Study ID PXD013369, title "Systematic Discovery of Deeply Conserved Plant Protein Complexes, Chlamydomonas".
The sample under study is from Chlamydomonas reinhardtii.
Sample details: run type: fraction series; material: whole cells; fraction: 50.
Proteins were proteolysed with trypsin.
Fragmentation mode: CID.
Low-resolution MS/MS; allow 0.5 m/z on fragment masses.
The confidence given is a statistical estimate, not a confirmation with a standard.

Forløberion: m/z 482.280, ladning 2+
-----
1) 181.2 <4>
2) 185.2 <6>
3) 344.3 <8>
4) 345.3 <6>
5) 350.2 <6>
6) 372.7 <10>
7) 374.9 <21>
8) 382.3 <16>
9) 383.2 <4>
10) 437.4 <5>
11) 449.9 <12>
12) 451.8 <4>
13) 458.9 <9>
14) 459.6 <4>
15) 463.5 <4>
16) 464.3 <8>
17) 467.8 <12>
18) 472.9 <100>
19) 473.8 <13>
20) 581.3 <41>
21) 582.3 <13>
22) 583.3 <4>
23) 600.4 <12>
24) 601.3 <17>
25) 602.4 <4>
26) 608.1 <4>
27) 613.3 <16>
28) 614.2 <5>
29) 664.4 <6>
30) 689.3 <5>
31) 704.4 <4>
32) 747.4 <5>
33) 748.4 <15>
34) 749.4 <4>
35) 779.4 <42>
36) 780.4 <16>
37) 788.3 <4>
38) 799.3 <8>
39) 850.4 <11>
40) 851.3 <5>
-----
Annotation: y5 (664.4); y6 +D (779.4); y7 +A (850.4); b2 +IA (185.2); b6 (689.3); b7-18 (799.3); prec-18^2 (472.9); y6+i (780.4); y7+i (851.3)
Peptide call: IADYILQK
Conf.: 99%
Mods: none; Molecular formula: C45H74N10O13; Theoretical neutral mass: 962.5437 Da; Intensity explained: 40%; Cleavages seen: 4 of 7; Protein: Cilia- and flagella-associated protein 45 (CFAP45, A8I9E8); Organism: Chlamydomonas reinhardtii; Observed mass: 962.545 Da